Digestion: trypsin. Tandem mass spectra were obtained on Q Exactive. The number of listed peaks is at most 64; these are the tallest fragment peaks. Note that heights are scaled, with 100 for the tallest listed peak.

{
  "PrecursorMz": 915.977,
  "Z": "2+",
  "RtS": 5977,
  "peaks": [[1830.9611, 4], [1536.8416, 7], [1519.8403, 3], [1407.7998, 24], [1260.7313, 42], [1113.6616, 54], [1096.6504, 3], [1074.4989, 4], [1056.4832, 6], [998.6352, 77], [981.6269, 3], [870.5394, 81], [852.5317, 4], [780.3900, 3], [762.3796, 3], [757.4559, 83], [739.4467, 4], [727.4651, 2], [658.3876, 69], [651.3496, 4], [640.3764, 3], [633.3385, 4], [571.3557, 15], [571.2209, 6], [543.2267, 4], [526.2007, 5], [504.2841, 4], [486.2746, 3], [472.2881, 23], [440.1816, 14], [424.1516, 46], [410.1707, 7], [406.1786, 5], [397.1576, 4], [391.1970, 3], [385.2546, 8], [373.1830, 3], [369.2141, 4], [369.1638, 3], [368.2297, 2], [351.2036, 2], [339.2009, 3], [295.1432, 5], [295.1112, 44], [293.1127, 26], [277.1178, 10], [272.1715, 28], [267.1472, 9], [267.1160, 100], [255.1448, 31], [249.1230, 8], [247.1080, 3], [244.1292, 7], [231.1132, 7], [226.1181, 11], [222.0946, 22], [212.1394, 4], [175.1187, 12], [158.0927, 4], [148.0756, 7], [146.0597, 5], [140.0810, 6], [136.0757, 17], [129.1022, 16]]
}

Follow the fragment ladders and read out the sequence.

Precursor at m/z 915.977 and 2+, hence neutral mass 1829.939 Da.

y series read C-terminus first; origin at water plus a proton (19.018):
y1 175.1187: +156.1009 = R
y2 272.1715: +97.0528 = P
y3 385.2546: +113.0831 = L/I
y4 472.2881: +87.0335 = S
y5 571.3557: +99.0676 = V
y6 658.3876: +87.0319 = S
y7 757.4559: +99.0683 = V
y8 870.5394: +113.0835 = L/I
y9 998.6352: +128.0958 = K
y10 1113.6616: +115.0264 = D
y11 1260.7313: +147.0697 = F
y12 1407.7998: +147.0685 = F
y13 1536.8416: +129.0418 = E
What is left from the last y ion to MH+: 294.11 = possibly F + M(+15.99), or M + Y

In the b series, reading runs from the N-terminus and begins at a proton (1.007):
b2 295.1112: +294.1039 = possibly F + M(+15.99), or M + Y
b3 424.1516: +129.0404 = E
b4 571.2209: +147.0693 = F
b(n) 1074.4989: +503.2780 = a gap that this step does not resolve

Result: [294.1039]EFFDKLVSVSLPR, incomplete where a mass is shown. Each L may be isoleucine.

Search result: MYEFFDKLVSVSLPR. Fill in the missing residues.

The gap of 294.1039 is MY, calculated 294.104.
The whole peptide comes to 1829.939 Da, against 1829.939 measured.

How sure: 99%
Peak identities: 136.0757 = imm Y, 158.0927 = y1-NH3, 175.1187 = y1, 244.1292 = DK internal, 249.1230 = EF-CO internal, 255.1448 = y2-NH3, 267.1160 = a2, 267.1472 = FF-CO internal, 272.1715 = y2, 277.1178 = EF internal, 293.1127 = YE internal, 295.1112 = b2, 295.1432 = FF internal, 368.2297 = y3-NH3, 385.2546 = y3, 391.1970 = FDK internal, 410.1707 = FFD internal, 424.1516 = b3, 440.1816 = YEF internal, 472.2881 = y4, 504.2841 = FDKL internal, 543.2267 = a4, 571.2209 = b4, 571.3557 = y5, 640.3764 = y6-H2O, 658.3876 = y6, 739.4467 = y7-H2O, 757.4559 = y7, 780.3900 = b13²⁺, 852.5317 = y8-H2O, 870.5394 = y8, 998.6352 = y9, 1056.4832 = b8-H2O, 1074.4989 = b8, 1113.6616 = y10, 1260.7313 = y11, 1407.7998 = y12, 1536.8416 = y13